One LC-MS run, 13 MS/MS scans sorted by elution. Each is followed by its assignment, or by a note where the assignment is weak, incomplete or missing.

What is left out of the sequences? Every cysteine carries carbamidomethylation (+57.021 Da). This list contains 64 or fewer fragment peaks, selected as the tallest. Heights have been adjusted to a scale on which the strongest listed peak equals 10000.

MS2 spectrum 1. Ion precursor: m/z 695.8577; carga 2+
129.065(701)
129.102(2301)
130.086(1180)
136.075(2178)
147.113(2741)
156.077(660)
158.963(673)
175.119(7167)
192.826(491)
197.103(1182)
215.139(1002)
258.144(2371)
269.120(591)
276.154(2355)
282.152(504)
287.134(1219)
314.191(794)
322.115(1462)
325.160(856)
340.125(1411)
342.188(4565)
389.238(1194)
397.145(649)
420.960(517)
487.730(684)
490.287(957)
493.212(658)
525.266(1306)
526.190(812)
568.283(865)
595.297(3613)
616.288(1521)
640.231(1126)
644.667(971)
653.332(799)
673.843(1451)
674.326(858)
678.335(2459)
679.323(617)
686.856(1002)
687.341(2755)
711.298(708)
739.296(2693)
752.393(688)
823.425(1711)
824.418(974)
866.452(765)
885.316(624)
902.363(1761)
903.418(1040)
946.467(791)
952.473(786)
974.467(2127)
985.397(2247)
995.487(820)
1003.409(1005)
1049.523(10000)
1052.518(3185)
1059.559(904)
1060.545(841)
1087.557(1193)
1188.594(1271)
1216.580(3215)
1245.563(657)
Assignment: GAGRPEATYAVE(+14.02)R, uncertain
Peak annotations:
129.065(701) <b2>
129.102(2301) <?>
130.086(1180) <?>
136.075(2178) <immonium Y>
147.113(2741) <?>
156.077(660) <?>
158.963(673) <?>
175.119(7167) <y1>
192.826(491) <?>
197.103(1182) <?>
215.139(1002) <?>
258.144(2371) <?>
269.120(591) <?>
276.154(2355) <?>
282.152(504) <?>
287.134(1219) <?>
314.191(794) <a4>
322.115(1462) <?>
325.160(856) <b4-NH3>
340.125(1411) <?>
342.188(4565) <b4>
389.238(1194) <?>
397.145(649) <?>
420.960(517) <?>
487.730(684) <?>
490.287(957) <?>
493.212(658) <?>
525.266(1306) <y9++>
526.190(812) <?>
568.283(865) <b6>
595.297(3613) <?>
616.288(1521) <?>
640.231(1126) <?>
644.667(971) <?>
653.332(799) <?>
673.843(1451) <?>
674.326(858) <?>
678.335(2459) <?>
679.323(617) <?>
686.856(1002) <precursor-H2O++>
687.341(2755) <precursor-NH3++>
711.298(708) <?>
739.296(2693) <?>
752.393(688) <y6>
823.425(1711) <y7>
824.418(974) <?>
866.452(765) <?>
885.316(624) <?>
902.363(1761) <?>
903.418(1040) <?>
946.467(791) <a10>
952.473(786) <y8>
974.467(2127) <b10>
985.397(2247) <?>
995.487(820) <?>
1003.409(1005) <?>
1049.523(10000) <y9>
1052.518(3185) <?>
1059.559(904) <?>
1060.545(841) <?>
1087.557(1193) <?>
1188.594(1271) <y10-NH3>
1216.580(3215) <b12>
1245.563(657) <?>

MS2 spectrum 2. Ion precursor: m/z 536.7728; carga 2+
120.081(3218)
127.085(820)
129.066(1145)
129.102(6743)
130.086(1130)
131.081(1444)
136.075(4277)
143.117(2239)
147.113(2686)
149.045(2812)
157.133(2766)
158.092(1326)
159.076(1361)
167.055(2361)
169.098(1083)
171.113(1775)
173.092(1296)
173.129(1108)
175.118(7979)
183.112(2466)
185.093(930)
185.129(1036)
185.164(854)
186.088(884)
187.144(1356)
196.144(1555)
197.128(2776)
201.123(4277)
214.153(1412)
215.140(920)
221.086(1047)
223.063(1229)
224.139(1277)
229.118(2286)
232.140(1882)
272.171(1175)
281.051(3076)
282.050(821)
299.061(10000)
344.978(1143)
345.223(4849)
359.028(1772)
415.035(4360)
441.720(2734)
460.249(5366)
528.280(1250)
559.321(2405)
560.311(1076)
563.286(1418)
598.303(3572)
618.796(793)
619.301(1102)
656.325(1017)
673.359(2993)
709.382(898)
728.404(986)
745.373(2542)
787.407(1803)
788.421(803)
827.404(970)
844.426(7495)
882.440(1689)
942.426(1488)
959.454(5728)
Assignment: LDGNNAE(+14.02)LGR, probable
Theoretical neutral mass: 1071.5309 Da | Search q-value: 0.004
Peak annotations:
120.081(3218) <?>
127.085(820) <?>
129.066(1145) <?>
129.102(6743) <?>
130.086(1130) <?>
131.081(1444) <?>
136.075(4277) <?>
143.117(2239) <?>
147.113(2686) <?>
149.045(2812) <?>
157.133(2766) <?>
158.092(1326) <y1-NH3>
159.076(1361) <?>
167.055(2361) <?>
169.098(1083) <?>
171.113(1775) <?>
173.092(1296) <?>
173.129(1108) <?>
175.118(7979) <y1>
183.112(2466) <?>
185.093(930) <?>
185.129(1036) <?>
185.164(854) <?>
186.088(884) <?>
187.144(1356) <?>
196.144(1555) <?>
197.128(2776) <?>
201.123(4277) <a2>
214.153(1412) <?>
215.140(920) <?>
221.086(1047) <?>
223.063(1229) <?>
224.139(1277) <?>
229.118(2286) <b2>
232.140(1882) <y2>
272.171(1175) <?>
281.051(3076) <?>
282.050(821) <?>
299.061(10000) <?>
344.978(1143) <?>
345.223(4849) <y3>
359.028(1772) <?>
415.035(4360) <?>
441.720(2734) <?>
460.249(5366) <?>
528.280(1250) <?>
559.321(2405) <y5>
560.311(1076) <?>
563.286(1418) <?>
598.303(3572) <?>
618.796(793) <?>
619.301(1102) <?>
656.325(1017) <?>
673.359(2993) <y6>
709.382(898) <?>
728.404(986) <?>
745.373(2542) <?>
787.407(1803) <y7>
788.421(803) <?>
827.404(970) <y8-NH3>
844.426(7495) <y8>
882.440(1689) <?>
942.426(1488) <y9-NH3>
959.454(5728) <y9>

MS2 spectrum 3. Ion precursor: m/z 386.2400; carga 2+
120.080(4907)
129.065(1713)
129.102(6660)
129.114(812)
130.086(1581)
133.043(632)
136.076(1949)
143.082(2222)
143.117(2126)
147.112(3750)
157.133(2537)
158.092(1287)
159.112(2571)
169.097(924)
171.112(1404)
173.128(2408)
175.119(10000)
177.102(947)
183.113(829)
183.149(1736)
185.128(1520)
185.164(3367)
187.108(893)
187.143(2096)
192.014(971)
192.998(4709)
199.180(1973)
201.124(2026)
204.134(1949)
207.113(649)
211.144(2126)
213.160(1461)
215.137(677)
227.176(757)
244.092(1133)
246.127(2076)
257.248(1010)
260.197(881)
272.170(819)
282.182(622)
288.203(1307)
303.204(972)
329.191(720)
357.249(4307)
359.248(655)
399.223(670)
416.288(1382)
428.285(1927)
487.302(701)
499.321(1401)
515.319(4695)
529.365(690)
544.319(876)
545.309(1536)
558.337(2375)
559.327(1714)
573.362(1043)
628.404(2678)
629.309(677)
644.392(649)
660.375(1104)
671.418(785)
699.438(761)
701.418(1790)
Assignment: AAISAPLK at M+1, probable
Theoretical neutral mass: 769.4698 Da | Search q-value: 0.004
Peak annotations:
120.080(4907) <?>
129.065(1713) <?>
129.102(6660) <y1-H2O>
129.114(812) <?>
130.086(1581) <y1-NH3>
133.043(632) <?>
136.076(1949) <?>
143.082(2222) <b2>
143.117(2126) <?>
147.112(3750) <y1>
157.133(2537) <?>
158.092(1287) <?>
159.112(2571) <?>
169.097(924) <?>
171.112(1404) <?>
173.128(2408) <?>
175.119(10000) <?>
177.102(947) <?>
183.113(829) <?>
183.149(1736) <?>
185.128(1520) <?>
185.164(3367) <?>
187.108(893) <?>
187.143(2096) <?>
192.014(971) <?>
192.998(4709) <?>
199.180(1973) <?>
201.124(2026) <?>
204.134(1949) <?>
207.113(649) <?>
211.144(2126) <?>
213.160(1461) <?>
215.137(677) <?>
227.176(757) <?>
244.092(1133) <?>
246.127(2076) <?>
257.248(1010) <?>
260.197(881) <y2>
272.170(819) <?>
282.182(622) <?>
288.203(1307) <?>
303.204(972) <?>
329.191(720) <?>
357.249(4307) <y3>
359.248(655) <?>
399.223(670) <?>
416.288(1382) <?>
428.285(1927) <y4>
487.302(701) <?>
499.321(1401) <?>
515.319(4695) <y5>
529.365(690) <?>
544.319(876) <?>
545.309(1536) <?>
558.337(2375) <?>
559.327(1714) <?>
573.362(1043) <?>
628.404(2678) <y6>
629.309(677) <?>
644.392(649) <?>
660.375(1104) <?>
671.418(785) <?>
699.438(761) <y7>
701.418(1790) <?>

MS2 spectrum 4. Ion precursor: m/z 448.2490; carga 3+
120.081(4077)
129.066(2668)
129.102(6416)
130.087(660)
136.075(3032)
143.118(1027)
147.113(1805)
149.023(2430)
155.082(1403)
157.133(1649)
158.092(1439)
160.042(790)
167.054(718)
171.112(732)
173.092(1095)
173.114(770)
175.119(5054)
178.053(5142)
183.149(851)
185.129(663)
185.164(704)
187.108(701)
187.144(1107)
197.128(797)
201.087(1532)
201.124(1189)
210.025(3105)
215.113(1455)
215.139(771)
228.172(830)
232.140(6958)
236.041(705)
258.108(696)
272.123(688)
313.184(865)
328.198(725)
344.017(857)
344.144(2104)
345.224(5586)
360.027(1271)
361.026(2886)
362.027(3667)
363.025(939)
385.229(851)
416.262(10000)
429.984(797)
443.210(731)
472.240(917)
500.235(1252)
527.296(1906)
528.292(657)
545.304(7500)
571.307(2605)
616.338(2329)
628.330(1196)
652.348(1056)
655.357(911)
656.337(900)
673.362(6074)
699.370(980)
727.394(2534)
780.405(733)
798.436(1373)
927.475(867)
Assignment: no peptide assigned

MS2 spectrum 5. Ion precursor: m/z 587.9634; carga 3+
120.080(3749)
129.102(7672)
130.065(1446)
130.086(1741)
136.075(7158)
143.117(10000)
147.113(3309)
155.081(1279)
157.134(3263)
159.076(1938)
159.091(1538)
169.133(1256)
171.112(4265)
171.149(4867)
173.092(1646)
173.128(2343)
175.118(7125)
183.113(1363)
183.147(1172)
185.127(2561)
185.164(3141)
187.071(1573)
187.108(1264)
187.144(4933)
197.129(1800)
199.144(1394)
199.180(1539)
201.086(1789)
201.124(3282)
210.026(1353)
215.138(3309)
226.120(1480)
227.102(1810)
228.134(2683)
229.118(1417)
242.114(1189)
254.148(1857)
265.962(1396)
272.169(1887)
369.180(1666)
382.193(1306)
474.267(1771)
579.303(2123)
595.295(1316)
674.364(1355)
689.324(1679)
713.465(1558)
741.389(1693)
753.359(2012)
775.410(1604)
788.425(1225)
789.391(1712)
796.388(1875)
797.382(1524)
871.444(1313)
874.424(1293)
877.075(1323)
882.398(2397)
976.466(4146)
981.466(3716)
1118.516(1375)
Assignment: GITISTAHVEYQTAN(+0.98)R, favoured; alternatively GITISTAHVEYQ(+0.98)TANR, outside chance
Peak annotations, assuming the first:
120.080(3749) <?>
129.102(7672) <?>
130.065(1446) <?>
130.086(1741) <?>
136.075(7158) <immonium Y>
143.117(10000) <a2>
147.113(3309) <?>
155.081(1279) <?>
157.134(3263) <?>
159.076(1938) <?>
159.091(1538) <?>
169.133(1256) <?>
171.112(4265) <b2>
171.149(4867) <?>
173.092(1646) <?>
173.128(2343) <?>
175.118(7125) <y1>
183.113(1363) <?>
183.147(1172) <?>
185.127(2561) <?>
185.164(3141) <?>
187.071(1573) <?>
187.108(1264) <?>
187.144(4933) <?>
197.129(1800) <?>
199.144(1394) <?>
199.180(1539) <?>
201.086(1789) <?>
201.124(3282) <?>
210.026(1353) <?>
215.138(3309) <?>
226.120(1480) <?>
227.102(1810) <?>
228.134(2683) <?>
229.118(1417) <?>
242.114(1189) <?>
254.148(1857) <b3-H2O>
265.962(1396) <?>
272.169(1887) <?>
369.180(1666) <?>
382.193(1306) <?>
474.267(1771) <?>
579.303(2123) <?>
595.295(1316) <y10++>
674.364(1355) <?>
689.324(1679) <y12++>
713.465(1558) <?>
741.389(1693) <?>
753.359(2012) <y6>
775.410(1604) <?>
788.425(1225) <?>
789.391(1712) <?>
796.388(1875) <y14++>
797.382(1524) <?>
871.444(1313) <?>
874.424(1293) <?>
877.075(1323) <?>
882.398(2397) <y7>
976.466(4146) <?>
981.466(3716) <y8>
1118.516(1375) <y9>

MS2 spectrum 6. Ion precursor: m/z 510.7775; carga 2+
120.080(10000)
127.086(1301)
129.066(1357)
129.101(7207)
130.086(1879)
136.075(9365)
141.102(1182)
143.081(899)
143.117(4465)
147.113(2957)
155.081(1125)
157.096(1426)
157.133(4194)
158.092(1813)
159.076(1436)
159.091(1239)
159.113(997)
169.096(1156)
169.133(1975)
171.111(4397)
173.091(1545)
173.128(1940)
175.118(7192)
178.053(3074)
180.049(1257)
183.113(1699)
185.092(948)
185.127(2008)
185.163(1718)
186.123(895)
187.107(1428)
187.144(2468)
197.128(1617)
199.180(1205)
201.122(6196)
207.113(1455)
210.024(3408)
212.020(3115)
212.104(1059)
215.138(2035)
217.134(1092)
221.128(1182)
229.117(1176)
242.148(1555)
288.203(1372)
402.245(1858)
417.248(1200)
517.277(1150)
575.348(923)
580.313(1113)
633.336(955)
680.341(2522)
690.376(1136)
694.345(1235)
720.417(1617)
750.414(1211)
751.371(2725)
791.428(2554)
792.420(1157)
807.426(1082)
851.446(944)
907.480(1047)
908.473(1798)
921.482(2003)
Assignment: unassigned

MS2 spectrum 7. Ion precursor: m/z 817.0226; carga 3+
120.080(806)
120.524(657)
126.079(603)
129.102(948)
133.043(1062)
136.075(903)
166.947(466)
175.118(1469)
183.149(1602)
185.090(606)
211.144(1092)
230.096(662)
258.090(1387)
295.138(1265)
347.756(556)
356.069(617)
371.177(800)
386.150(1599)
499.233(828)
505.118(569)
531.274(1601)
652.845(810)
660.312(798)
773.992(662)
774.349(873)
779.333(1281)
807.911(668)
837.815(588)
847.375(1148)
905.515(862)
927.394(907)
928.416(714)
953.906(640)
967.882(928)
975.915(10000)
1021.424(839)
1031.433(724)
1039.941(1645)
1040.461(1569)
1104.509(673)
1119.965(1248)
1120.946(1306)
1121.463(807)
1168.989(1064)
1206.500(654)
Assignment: unidentified

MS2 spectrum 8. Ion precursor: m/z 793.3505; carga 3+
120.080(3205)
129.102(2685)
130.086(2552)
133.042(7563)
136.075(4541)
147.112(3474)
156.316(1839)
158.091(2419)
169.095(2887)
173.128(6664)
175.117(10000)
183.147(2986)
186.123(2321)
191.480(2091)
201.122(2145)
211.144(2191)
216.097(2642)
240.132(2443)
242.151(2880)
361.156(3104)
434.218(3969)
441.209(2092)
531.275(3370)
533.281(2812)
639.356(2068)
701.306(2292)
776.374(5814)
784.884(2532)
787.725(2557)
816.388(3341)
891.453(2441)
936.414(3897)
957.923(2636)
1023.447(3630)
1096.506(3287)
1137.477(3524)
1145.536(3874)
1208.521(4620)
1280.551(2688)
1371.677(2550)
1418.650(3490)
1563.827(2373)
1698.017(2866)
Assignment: SLCSPCGPTPLANSCNEVCVR, secure
Theoretical neutral mass: 2377.0283 Da | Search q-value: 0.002
Peak annotations:
120.080(3205) <?>
129.102(2685) <?>
130.086(2552) <?>
133.042(7563) <immonium C(cam)>
136.075(4541) <?>
147.112(3474) <?>
156.316(1839) <?>
158.091(2419) <y1-NH3>
169.095(2887) <?>
173.128(6664) <a2>
175.117(10000) <y1>
183.147(2986) <int PL-CO>
186.123(2321) <?>
191.480(2091) <?>
201.122(2145) <b2>
211.144(2191) <int PL>
216.097(2642) <?>
240.132(2443) <?>
242.151(2880) <?>
361.156(3104) <b3>
434.218(3969) <y3>
441.209(2092) <?>
531.275(3370) <?>
533.281(2812) <y4>
639.356(2068) <?>
701.306(2292) <y12-NH3++>
776.374(5814) <y6>
784.884(2532) <?>
787.725(2557) <?>
816.388(3341) <?>
891.453(2441) <?>
936.414(3897) <y7>
957.923(2636) <?>
1023.447(3630) <y8>
1096.506(3287) <?>
1137.477(3524) <y9>
1145.536(3874) <?>
1208.521(4620) <y10>
1280.551(2688) <?>
1371.677(2550) <?>
1418.650(3490) <y12>
1563.827(2373) <?>
1698.017(2866) <?>

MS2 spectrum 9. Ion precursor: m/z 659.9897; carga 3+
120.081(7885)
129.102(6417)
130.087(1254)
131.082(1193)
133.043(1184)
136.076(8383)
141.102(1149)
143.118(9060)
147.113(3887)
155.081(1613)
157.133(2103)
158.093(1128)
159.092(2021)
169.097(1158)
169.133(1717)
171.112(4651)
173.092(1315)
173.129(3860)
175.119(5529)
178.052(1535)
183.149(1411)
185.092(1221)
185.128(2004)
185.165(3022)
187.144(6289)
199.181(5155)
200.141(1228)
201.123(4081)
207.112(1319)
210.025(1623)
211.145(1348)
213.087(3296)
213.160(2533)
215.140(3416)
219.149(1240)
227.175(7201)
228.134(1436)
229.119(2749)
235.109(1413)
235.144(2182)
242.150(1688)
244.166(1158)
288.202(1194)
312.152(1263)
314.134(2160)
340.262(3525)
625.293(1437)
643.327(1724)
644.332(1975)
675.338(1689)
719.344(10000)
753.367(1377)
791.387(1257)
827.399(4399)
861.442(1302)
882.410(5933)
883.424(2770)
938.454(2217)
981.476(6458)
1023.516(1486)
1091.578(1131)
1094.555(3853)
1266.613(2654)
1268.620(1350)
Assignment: GLLDPDTPVDQPSPFDHK, favoured
Peak annotations:
120.081(7885) <immonium F>
129.102(6417) <y1-H2O>
130.087(1254) <y1-NH3>
131.082(1193) <?>
133.043(1184) <?>
136.076(8383) <?>
141.102(1149) <?>
143.118(9060) <a2>
147.113(3887) <y1>
155.081(1613) <?>
157.133(2103) <?>
158.093(1128) <?>
159.092(2021) <?>
169.097(1158) <?>
169.133(1717) <?>
171.112(4651) <b2>
173.092(1315) <?>
173.129(3860) <?>
175.119(5529) <?>
178.052(1535) <?>
183.149(1411) <?>
185.092(1221) <?>
185.128(2004) <?>
185.165(3022) <?>
187.144(6289) <?>
199.181(5155) <?>
200.141(1228) <?>
201.123(4081) <?>
207.112(1319) <?>
210.025(1623) <?>
211.145(1348) <?>
213.087(3296) <?>
213.160(2533) <?>
215.140(3416) <?>
219.149(1240) <?>
227.175(7201) <?>
228.134(1436) <?>
229.119(2749) <?>
235.109(1413) <?>
235.144(2182) <?>
242.150(1688) <?>
244.166(1158) <?>
288.202(1194) <?>
312.152(1263) <?>
314.134(2160) <int PDT>
340.262(3525) <?>
625.293(1437) <y11-NH3++>
643.327(1724) <y5>
644.332(1975) <?>
675.338(1689) <y12-H2O++>
719.344(10000) <?>
753.367(1377) <?>
791.387(1257) <b8-H2O>
827.399(4399) <y7>
861.442(1302) <?>
882.410(5933) <?>
883.424(2770) <?>
938.454(2217) <y8-NH3>
981.476(6458) <?>
1023.516(1486) <b10>
1091.578(1131) <?>
1094.555(3853) <?>
1266.613(2654) <y11>
1268.620(1350) <?>

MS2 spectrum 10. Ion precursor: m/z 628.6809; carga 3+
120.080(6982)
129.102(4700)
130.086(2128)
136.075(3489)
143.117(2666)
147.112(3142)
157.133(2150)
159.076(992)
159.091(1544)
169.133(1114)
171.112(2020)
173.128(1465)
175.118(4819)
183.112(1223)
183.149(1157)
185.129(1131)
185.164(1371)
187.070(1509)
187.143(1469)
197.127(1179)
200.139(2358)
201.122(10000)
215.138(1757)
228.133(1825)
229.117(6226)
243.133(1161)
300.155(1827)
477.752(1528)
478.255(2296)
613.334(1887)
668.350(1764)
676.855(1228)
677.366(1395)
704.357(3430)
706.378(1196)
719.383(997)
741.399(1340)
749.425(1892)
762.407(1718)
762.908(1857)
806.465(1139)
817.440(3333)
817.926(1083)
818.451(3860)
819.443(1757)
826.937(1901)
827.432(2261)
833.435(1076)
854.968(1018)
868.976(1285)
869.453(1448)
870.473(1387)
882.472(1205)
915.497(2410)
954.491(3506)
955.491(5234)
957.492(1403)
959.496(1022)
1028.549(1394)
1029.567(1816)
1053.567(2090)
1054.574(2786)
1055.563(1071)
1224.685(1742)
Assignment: unassigned

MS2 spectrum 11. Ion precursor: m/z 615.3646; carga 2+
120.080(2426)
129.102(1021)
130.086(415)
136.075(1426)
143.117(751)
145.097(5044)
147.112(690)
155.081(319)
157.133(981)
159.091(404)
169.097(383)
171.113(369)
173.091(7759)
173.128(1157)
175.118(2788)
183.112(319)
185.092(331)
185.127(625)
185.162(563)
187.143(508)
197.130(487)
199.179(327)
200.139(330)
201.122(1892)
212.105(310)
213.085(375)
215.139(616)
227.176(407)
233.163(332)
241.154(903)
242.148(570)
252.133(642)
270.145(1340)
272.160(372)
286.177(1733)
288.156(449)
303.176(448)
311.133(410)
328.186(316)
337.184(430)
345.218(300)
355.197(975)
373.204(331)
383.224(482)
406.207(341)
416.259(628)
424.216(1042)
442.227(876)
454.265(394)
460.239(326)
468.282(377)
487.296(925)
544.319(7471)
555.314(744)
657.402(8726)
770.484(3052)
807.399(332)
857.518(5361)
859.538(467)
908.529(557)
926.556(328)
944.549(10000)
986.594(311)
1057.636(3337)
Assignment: GVKMRIAGLAGR at M+1, probable
Theoretical neutral mass: 1227.7234 Da
Peak annotations:
120.080(2426) <?>
129.102(1021) <a2>
130.086(415) <?>
136.075(1426) <?>
143.117(751) <?>
145.097(5044) <?>
147.112(690) <?>
155.081(319) <?>
157.133(981) <?>
159.091(404) <?>
169.097(383) <?>
171.113(369) <?>
173.091(7759) <?>
173.128(1157) <?>
175.118(2788) <y1>
183.112(319) <?>
185.092(331) <?>
185.127(625) <?>
185.162(563) <?>
187.143(508) <?>
197.130(487) <?>
199.179(327) <?>
200.139(330) <?>
201.122(1892) <?>
212.105(310) <?>
213.085(375) <?>
215.139(616) <?>
227.176(407) <?>
233.163(332) <?>
241.154(903) <?>
242.148(570) <int IAG>
252.133(642) <?>
270.145(1340) <?>
272.160(372) <?>
286.177(1733) <?>
288.156(449) <?>
303.176(448) <y3>
311.133(410) <?>
328.186(316) <?>
337.184(430) <?>
345.218(300) <?>
355.197(975) <?>
373.204(331) <?>
383.224(482) <?>
406.207(341) <?>
416.259(628) <y4>
424.216(1042) <?>
442.227(876) <?>
454.265(394) <?>
460.239(326) <?>
468.282(377) <?>
487.296(925) <?>
544.319(7471) <y6>
555.314(744) <?>
657.402(8726) <y7>
770.484(3052) <?>
807.399(332) <?>
857.518(5361) <?>
859.538(467) <?>
908.529(557) <?>
926.556(328) <b9>
944.549(10000) <y9>
986.594(311) <?>
1057.636(3337) <?>

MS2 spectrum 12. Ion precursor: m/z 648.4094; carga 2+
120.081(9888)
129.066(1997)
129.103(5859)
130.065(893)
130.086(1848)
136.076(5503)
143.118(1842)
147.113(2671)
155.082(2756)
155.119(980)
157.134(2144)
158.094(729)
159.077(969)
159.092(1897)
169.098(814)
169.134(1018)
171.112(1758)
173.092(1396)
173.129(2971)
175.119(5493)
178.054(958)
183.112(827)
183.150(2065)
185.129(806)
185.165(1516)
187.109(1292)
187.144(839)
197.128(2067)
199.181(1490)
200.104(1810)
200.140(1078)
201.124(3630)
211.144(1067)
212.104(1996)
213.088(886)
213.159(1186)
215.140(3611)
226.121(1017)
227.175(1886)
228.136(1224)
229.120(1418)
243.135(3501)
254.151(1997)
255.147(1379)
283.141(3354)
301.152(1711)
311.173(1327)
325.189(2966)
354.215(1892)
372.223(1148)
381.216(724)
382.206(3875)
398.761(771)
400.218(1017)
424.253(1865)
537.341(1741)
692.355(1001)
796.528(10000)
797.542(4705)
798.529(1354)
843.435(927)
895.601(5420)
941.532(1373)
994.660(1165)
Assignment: AGATVVPLNVLLK at M+1, secure
Theoretical neutral mass: 1293.8020 Da | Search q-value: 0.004
Peak annotations:
120.081(9888) <?>
129.066(1997) <b2>
129.103(5859) <y1-H2O>
130.065(893) <?>
130.086(1848) <y1-NH3>
136.076(5503) <?>
143.118(1842) <?>
147.113(2671) <y1>
155.082(2756) <?>
155.119(980) <?>
157.134(2144) <?>
158.094(729) <?>
159.077(969) <?>
159.092(1897) <?>
169.098(814) <?>
169.134(1018) <?>
171.112(1758) <?>
173.092(1396) <?>
173.129(2971) <?>
175.119(5493) <?>
178.054(958) <?>
183.112(827) <?>
183.150(2065) <?>
185.129(806) <?>
185.165(1516) <?>
187.109(1292) <?>
187.144(839) <?>
197.128(2067) <?>
199.181(1490) <?>
200.104(1810) <b3>
200.140(1078) <?>
201.124(3630) <?>
211.144(1067) <?>
212.104(1996) <?>
213.088(886) <?>
213.159(1186) <?>
215.140(3611) <?>
226.121(1017) <?>
227.175(1886) <?>
228.136(1224) <?>
229.120(1418) <?>
243.135(3501) <?>
254.151(1997) <?>
255.147(1379) <?>
283.141(3354) <b4-H2O>
301.152(1711) <b4>
311.173(1327) <?>
325.189(2966) <int PLN>
354.215(1892) <?>
372.223(1148) <a5>
381.216(724) <?>
382.206(3875) <b5-H2O>
398.761(771) <?>
400.218(1017) <b5>
424.253(1865) <int VPLN>
537.341(1741) <int PLNVL>
692.355(1001) <?>
796.528(10000) <y7>
797.542(4705) <?>
798.529(1354) <?>
843.435(927) <?>
895.601(5420) <y8>
941.532(1373) <?>
994.660(1165) <y9>

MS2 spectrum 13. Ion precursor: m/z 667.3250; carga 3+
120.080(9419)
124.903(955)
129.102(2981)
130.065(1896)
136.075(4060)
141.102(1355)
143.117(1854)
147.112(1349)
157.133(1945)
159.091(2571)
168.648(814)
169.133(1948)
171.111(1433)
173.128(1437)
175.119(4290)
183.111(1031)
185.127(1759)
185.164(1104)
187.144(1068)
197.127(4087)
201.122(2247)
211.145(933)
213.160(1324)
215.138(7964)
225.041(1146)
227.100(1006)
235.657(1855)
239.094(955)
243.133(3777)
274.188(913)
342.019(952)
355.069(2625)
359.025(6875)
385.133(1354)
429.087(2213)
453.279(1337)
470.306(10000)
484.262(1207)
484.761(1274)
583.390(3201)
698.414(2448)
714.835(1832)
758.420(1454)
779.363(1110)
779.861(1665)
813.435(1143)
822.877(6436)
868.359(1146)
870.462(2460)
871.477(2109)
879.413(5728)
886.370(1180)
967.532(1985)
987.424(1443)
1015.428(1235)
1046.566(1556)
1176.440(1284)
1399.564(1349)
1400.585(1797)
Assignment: ELLSEYEFPGDDIPVVR and a sodium ion in place of a proton (+21.982 Da), position not fixed by the fragments, probable
Peak annotations:
120.080(9419) <immonium F>
124.903(955) <?>
129.102(2981) <?>
130.065(1896) <?>
136.075(4060) <immonium Y>
141.102(1355) <?>
143.117(1854) <?>
147.112(1349) <?>
157.133(1945) <?>
159.091(2571) <?>
168.648(814) <?>
169.133(1948) <int PV-CO>
171.111(1433) <?>
173.128(1437) <int LS-CO>
175.119(4290) <y1>
183.111(1031) <int LS-H2O>
185.127(1759) <?>
185.164(1104) <?>
187.144(1068) <?>
197.127(4087) <int PV>
201.122(2247) <int LS>
211.145(933) <int IP>
213.160(1324) <?>
215.138(7964) <a2>
225.041(1146) <?>
227.100(1006) <?>
235.657(1855) <y4++>
239.094(955) <?>
243.133(3777) <b2>
274.188(913) <y2>
342.019(952) <?>
355.069(2625) <?>
359.025(6875) <?>
385.133(1354) <int PGDD>
429.087(2213) <?>
453.279(1337) <y4-NH3>
470.306(10000) <y4>
484.262(1207) <y9++>
484.761(1274) <y9++ iso1>
583.390(3201) <y5>
698.414(2448) <y6>
714.835(1832) <y12++>
758.420(1454) <?>
779.363(1110) <y13++>
779.861(1665) <y13++ iso1>
813.435(1143) <y7>
822.877(6436) <y14++>
868.359(1146) <b7-H2O>
870.462(2460) <y8>
871.477(2109) <?>
879.413(5728) <y15++>
886.370(1180) <b7>
967.532(1985) <y9>
987.424(1443) <?>
1015.428(1235) <b8-H2O>
1046.566(1556) <?>
1176.440(1284) <?>
1399.564(1349) <b12-H2O>
1400.585(1797) <?>

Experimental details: Proteins recovered from the wall material of a royal tomb were analysed by metaproteomics, without prior assumptions, to identify proteins and their taxonomic origins and so reconstruct the materials used in consecration rituals. One wall sample was prepared with short or long SDS-PAGE migration, with or without cysteine-modifying reagents. The proteins underwent trypsin digestion. Instrument used: Orbitrap Exploris 480.